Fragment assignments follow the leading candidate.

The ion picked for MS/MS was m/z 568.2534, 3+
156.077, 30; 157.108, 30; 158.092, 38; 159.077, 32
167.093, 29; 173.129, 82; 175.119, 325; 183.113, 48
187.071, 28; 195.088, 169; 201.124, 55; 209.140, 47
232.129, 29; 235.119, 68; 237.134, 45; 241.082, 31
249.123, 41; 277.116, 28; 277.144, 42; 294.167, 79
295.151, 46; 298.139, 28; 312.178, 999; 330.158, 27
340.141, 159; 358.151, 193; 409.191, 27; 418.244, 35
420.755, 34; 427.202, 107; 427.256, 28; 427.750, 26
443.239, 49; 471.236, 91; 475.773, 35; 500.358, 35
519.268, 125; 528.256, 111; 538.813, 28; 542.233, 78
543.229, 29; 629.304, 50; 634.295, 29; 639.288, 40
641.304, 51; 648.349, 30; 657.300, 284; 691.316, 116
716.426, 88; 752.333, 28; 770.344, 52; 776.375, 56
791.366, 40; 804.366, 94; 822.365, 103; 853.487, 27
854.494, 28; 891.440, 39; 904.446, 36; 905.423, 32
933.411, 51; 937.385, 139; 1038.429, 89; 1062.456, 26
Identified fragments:
175.119	y1 +R
312.178	y2 +H
427.202	y3 +N[Deamidated]
542.233	y4 +D
641.304	y5 +V
770.344	y6 +E
195.088	b2 +HG
358.151	b3 +Y
471.236	b4 +I
528.256	b5 +G
657.300	b6 +E
804.366	b7 +F
933.411	b8 +E
1062.456	b9 +E
157.108	y1-18
158.092	y1-17
294.167	y2-18
295.151	y2-17
752.333	y6-18
340.141	b3-18
639.288	b6-18
167.093	a2
330.158	a3
443.239	a4
629.304	a6
776.375	a7
159.077	internal-GE-28
187.071	internal-GE
249.123	internal-EF-28
277.116	internal-EF
Top hit: HGYIGEFEEVDN[Deamidated]HR, very high
Monoisotopic mass: 1701.7383 Da
Bond coverage: 12 of 13
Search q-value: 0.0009
Protein match: 40S ribosomal protein S22 (MMYC01_208486, A0A175VRR2)
Neutral mass: 1701.738 Da
Residues whose order the peaks leave open: H1-G2

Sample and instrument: In terms of species, the sample is from Madurella mycetomatis. The sample: strain: MM55; material: mycelia; treatment: iron limitation; time: 7 days; medium: iron-deplete yeast nitrogen base with glucose and glutamine, pH 6.5; extract: SDS lysate, FASP tryptic digest. Protein cleavage by trypsin. Precursors were fragmented using HCD; instrument: Q Exactive.